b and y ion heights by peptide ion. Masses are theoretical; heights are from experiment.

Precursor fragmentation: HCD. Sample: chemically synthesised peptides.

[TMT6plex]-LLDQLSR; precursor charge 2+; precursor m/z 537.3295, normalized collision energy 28
- (175.1190, 25) = y1
- (262.1510, 2) = y2
- (343.2543, 13) = b1
- (375.2350, 3) = y3
- (456.3383, 7) = b2
- (503.2936, 95) = y4
- (571.3653, 100) = b3
- (618.3206, 6) = y5
- (699.4238, 17) = b4
- (731.4046, 14) = y6
- (812.5079, 12) = b5
- (899.5400, 11) = b6

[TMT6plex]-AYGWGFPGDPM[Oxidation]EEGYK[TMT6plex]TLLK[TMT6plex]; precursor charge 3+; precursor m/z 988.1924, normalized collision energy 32
- (301.2073, 29) = b1
- (376.2757, 34) = y1
- (464.2707, 26) = b2
- (489.3598, 12) = y2
- (521.2921, 20) = b3
- (530.8784, 6) = y5 2+
- (602.4438, 10) = y3
- (612.4100, 5) = y6 2+
- (640.9208, 32) = y7 2+
- (703.4915, 11) = y4
- (705.4421, 16) = y8 2+
- (707.3714, 22) = b4
- (764.3929, 21) = b5
- (769.9633, 8) = y9 2+
- (892.0074, 100) = y11 2+
- (911.4613, 52) = b6
- (949.5209, 2) = y12 2+
- (1026.5580, 20) = y14 2+
- (1060.7494, 4) = y5
- (1065.5355, 2) = b8
- (1100.0922, 2) = y15 2+
- (1128.6029, 6) = y16 2+
- (1130.5428, 2) = b16 2+
- (1180.5625, 73) = b9
- (1221.6426, 2) = y17 2+
- (1237.6088, 2) = b18 2+
- (1250.1533, 2) = y18 2+
- (1280.8342, 4) = y7

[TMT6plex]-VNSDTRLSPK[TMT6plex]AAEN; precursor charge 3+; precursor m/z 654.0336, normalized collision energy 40
- (133.0608, 3) = y1
- (262.1034, 3) = y2
- (329.2386, 16) = b1
- (443.2816, 9) = b2
- (451.7483, 8) = b6 2+
- (530.3136, 8) = b3
- (551.8063, 3) = b8 2+
- (645.3405, 100) = b4
- (658.3802, 71) = y10 2+
- (746.3882, 4) = b5
- (814.4802, 3) = b11 2+
- (816.4312, 5) = y13 2+
- (858.4882, 14) = y6
- (902.4893, 20) = b6
- (945.5203, 6) = y7
- (1058.6044, 4) = y8

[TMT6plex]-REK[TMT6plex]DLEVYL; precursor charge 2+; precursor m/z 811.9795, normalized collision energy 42
- (132.1019, 2) = y1
- (295.1652, 11) = y2
- (386.2713, 15) = b1
- (494.3030, 100) = b4 2+
- (515.3139, 7) = b2
- (550.8450, 15) = b5 2+
- (615.3663, 77) = b6 2+
- (664.9006, 12) = b7 2+
- (746.4322, 3) = b8 2+
- (987.5988, 9) = b4
- (1100.6829, 2) = b5
- (1229.7255, 9) = b6
- (1328.7938, 1) = b7